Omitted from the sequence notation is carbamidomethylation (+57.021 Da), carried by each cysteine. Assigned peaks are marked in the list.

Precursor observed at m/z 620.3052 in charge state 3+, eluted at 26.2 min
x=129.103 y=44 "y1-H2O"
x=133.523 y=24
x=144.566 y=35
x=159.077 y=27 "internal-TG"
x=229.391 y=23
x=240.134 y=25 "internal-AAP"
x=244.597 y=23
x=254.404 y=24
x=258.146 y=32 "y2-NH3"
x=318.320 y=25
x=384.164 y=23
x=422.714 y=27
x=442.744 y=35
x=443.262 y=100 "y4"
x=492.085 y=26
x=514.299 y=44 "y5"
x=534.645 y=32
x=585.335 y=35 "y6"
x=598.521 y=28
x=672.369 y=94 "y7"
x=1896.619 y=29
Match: ETGEVKAEDEVSAAPAQK, low
Precursor neutral mass: 1857.894 Da

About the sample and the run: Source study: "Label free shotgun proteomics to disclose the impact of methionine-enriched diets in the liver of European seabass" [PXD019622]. Sample: Dicentrarchus labrax. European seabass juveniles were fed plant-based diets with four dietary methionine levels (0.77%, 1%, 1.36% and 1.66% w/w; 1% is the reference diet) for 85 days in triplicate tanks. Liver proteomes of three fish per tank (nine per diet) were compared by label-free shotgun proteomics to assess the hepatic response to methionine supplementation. Enzyme: trypsin. Mass spectrometer used: Q Exactive.